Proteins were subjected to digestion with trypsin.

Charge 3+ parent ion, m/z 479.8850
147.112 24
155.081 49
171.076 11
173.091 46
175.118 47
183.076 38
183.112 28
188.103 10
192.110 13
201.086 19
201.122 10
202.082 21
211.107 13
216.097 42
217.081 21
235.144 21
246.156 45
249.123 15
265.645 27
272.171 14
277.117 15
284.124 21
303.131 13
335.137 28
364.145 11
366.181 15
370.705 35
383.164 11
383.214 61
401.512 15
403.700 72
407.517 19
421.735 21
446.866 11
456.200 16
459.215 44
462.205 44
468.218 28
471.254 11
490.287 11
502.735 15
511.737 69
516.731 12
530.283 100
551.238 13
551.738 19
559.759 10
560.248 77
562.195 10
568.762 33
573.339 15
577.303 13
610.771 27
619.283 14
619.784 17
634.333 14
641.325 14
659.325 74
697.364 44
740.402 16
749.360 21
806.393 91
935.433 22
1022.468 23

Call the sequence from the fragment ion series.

With m/z 479.8850 and charge 3+, the precursor has a neutral mass of 1436.633 Da.

Here is the y series, read from the C-terminus and starting from water plus a proton (19.018):
y1 175.118: +156.100 = R
y2 246.156: +71.038 = A
y3 383.214: +137.058 = H
y4 530.283: +147.069 = F
y5 659.325: +129.042 = E
y6 806.393: +147.068 = F
y7 935.433: +129.040 = E
y8 1022.468: +87.035 = S
From the final y ion to the full peptide (MH+): 415.17 = a gap that this step does not resolve

Result: {415.17}SEFEFHAR, incomplete where a mass is shown.

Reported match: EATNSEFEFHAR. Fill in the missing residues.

415.17 Da is EATN, whose residues add up to 415.170.
Peptide mass: 1436.632 Da (calculated).

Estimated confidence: very strong, 99%
Fragment annotation: [(173.091, "a2"), (175.118, "y1"), (183.076, "b2-18"), (188.103, "TN-28 internal"), (192.110, "y3^2+"), (201.086, "b2"), (202.082, "NS internal"), (216.097, "TN internal"), (217.081, "SE internal"), (246.156, "y2"), (249.123, "EF-28 internal"), (265.645, "y4^2+"), (277.117, "EF internal"), (284.124, "b3-18"), (303.131, "TNS internal"), (383.214, "y3"), (403.700, "y6^2+"), (459.215, "y7-18^2+"), (468.218, "y7^2+"), (502.735, "y8-18^2+"), (511.737, "y8^2+"), (530.283, "y4"), (560.248, "y9-17^2+"), (568.762, "y9^2+"), (610.771, "y10-17^2+"), (619.283, "y10^2+"), (619.784, "y10^2+ isotope"), (659.325, "y5"), (806.393, "y6"), (935.433, "y7"), (1022.468, "y8")]